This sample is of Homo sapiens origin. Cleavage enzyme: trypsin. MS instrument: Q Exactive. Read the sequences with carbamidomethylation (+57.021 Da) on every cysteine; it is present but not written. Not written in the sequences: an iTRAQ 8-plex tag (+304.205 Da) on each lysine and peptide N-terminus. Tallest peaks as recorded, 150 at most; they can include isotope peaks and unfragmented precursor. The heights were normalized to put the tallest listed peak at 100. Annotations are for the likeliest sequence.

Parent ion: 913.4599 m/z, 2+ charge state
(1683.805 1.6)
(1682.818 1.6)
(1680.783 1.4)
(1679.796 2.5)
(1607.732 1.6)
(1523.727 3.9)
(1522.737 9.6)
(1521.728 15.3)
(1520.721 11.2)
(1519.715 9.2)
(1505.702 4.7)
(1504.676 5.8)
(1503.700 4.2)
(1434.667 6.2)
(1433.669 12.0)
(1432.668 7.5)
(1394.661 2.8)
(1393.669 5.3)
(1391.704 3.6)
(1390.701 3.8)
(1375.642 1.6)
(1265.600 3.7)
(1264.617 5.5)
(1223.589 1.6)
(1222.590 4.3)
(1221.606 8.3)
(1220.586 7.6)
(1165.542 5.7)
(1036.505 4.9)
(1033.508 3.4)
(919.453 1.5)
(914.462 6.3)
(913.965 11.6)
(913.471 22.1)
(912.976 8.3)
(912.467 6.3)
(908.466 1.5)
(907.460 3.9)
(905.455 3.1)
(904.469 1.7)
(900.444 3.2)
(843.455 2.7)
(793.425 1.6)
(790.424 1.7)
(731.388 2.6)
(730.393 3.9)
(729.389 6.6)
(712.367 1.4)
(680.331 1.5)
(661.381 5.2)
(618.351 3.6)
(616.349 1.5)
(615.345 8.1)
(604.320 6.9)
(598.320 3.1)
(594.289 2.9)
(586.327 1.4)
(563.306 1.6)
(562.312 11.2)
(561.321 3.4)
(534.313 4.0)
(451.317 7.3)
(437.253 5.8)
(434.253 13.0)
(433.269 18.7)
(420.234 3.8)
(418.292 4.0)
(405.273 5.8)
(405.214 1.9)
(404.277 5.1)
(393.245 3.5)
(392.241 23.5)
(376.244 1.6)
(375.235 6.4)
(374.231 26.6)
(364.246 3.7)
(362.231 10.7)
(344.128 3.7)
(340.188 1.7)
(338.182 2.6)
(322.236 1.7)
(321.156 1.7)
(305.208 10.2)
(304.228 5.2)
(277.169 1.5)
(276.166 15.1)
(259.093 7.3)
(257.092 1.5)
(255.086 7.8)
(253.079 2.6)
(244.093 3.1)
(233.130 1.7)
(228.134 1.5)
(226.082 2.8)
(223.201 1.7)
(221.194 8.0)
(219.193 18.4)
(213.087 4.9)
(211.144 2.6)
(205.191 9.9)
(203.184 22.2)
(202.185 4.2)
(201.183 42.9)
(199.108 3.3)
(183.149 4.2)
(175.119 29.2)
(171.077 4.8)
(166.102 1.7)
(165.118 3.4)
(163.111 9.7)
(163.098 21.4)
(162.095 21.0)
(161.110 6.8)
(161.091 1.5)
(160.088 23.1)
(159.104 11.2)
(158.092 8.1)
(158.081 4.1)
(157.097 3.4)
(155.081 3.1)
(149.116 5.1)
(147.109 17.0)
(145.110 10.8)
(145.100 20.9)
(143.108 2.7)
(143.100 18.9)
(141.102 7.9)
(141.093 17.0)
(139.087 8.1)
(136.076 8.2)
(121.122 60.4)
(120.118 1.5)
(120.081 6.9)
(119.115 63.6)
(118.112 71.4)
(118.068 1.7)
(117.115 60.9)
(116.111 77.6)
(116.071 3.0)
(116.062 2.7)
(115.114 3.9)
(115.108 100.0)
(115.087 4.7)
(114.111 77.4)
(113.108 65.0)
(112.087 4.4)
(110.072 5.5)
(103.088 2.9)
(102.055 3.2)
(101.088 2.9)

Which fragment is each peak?
immonium E	102.055
immonium R-NH3	112.087
tag reporter	113.108
tag reporter	114.111
tag reporter	115.108
tag reporter	115.114
tag reporter	116.111
tag reporter	117.115
tag reporter	118.112
tag reporter	119.115
tag reporter	120.118
tag reporter	121.122
immonium Y	136.076
y1-NH3	158.092
y1	175.119
y2-NH3	321.156
y2	338.182
a1	405.273
b1	433.269
y3	437.253
a2	534.313
b2	562.312
b3	661.381
y5	680.331
b4	790.424
y6	793.425
precursor-H2O^2	904.469
y7	907.460
y7 isotope	908.466
b5	919.453
b6	1033.508
y8	1036.505
y9	1165.542
y10	1264.617
y11-H2O	1375.642
y11	1393.669
y11 isotope	1394.661

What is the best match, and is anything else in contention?
QEVEENLNEVYR
Conf.: very strong, 99%

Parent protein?
Integrin beta-4 (ITGB4, P16144), residues 845 to 856.